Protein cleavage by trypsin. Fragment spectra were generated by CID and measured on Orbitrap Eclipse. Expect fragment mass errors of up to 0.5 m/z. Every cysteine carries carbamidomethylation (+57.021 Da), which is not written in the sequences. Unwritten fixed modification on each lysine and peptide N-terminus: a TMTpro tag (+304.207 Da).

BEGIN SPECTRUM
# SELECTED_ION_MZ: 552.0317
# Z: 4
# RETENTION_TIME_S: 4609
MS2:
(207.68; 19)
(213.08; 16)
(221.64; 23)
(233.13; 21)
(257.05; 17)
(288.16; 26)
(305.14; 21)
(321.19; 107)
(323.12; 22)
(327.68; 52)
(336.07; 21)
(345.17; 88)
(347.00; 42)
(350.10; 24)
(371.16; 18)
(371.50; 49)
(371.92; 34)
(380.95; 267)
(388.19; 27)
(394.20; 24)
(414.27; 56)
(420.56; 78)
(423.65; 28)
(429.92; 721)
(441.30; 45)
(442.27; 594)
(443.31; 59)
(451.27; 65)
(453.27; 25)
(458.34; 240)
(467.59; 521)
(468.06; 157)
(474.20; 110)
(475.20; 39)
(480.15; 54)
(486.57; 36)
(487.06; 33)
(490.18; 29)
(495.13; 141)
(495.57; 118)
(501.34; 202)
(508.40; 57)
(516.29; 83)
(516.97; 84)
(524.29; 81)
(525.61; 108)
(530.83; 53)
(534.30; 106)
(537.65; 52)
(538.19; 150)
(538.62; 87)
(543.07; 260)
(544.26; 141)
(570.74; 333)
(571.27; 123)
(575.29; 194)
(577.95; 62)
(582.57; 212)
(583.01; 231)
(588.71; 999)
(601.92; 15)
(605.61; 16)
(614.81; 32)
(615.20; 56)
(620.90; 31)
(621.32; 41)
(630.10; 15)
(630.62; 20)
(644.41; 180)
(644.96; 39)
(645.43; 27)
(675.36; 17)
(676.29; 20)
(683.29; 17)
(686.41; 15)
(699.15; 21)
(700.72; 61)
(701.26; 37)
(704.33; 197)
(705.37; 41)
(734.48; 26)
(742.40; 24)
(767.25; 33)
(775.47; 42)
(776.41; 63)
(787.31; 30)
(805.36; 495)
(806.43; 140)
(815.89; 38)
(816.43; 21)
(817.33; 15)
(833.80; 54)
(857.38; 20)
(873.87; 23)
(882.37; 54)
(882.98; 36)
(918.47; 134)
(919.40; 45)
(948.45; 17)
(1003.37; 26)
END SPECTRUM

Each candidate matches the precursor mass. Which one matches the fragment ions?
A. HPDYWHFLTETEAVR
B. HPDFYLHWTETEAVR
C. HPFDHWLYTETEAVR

HPDYWHFLTETEAVR, choice A. Tally of matched b and y ions: 28 for A, 23 for B and 20 for C.

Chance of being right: 99%
Explained peaks: y3 at 345.17, a1 at 414.27, b7(3+) at 429.92, b1 at 442.27, b1 isotope at 443.31, b8(3+) at 467.59, y4 at 474.20, y4 isotope at 475.20, b9(3+) at 501.34, y9-18(2+) at 524.29, b6(2+) at 570.74, y5 at 575.29, y14(3+) at 588.71, b7(2+) at 644.41, y6 at 704.33, y6 isotope at 705.37, y12(2+) at 776.41, y7 at 805.36, y7 isotope at 806.43, b10(2+) at 815.89, y14(2+) at 882.37, y8 at 918.47, y8 isotope at 919.40, b5 at 1003.37